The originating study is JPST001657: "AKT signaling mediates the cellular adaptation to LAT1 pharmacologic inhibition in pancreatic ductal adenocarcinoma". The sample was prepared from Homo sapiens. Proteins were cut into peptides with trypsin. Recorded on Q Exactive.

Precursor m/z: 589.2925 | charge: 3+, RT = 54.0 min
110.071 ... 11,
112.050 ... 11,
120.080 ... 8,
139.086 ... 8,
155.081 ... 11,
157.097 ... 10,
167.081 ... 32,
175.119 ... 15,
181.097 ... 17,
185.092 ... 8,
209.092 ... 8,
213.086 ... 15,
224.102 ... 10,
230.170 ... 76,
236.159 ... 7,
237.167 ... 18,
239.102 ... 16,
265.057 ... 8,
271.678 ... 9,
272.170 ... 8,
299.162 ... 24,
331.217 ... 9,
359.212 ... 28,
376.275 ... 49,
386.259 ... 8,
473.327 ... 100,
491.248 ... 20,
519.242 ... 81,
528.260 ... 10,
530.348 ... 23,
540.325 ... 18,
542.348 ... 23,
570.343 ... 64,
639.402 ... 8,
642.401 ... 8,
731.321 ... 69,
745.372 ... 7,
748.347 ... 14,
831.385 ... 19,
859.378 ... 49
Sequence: [TMT6plex]-EC[Carbamidomethyl]PDQLGPS[Phospho]PK[TMT6plex]
Confidence in the match: very strong, 99%
Alternative assignments: none found
Monoisotopic mass: 1764.8523 Da | Intensity explained: 64% | Protein match: Nuclear receptor coactivator 2 (NCOA2, Q15596) | Protein's organism: Homo sapiens | Observed mass: 1764.856 Da | Order not shown by the fragments: P3-D4, L6-S9
What each peak is: 473.33 -> y2, 519.24 -> b2, 230.17 -> tag ion, 731.32 -> b4, 859.38 -> b5, 376.28 -> y1, 359.21 -> b1, 542.35 -> y3-H3PO4, 491.25 -> a2, 831.39 -> a5, 237.17 -> y2++, 213.09 -> internal PD, 155.08 -> internal GP, 331.22 -> a1, 271.68 -> y3-H3PO4++, 639.40 -> y4-H3PO4, 185.09 -> internal PD-CO, 265.06 -> internal PS[Phospho]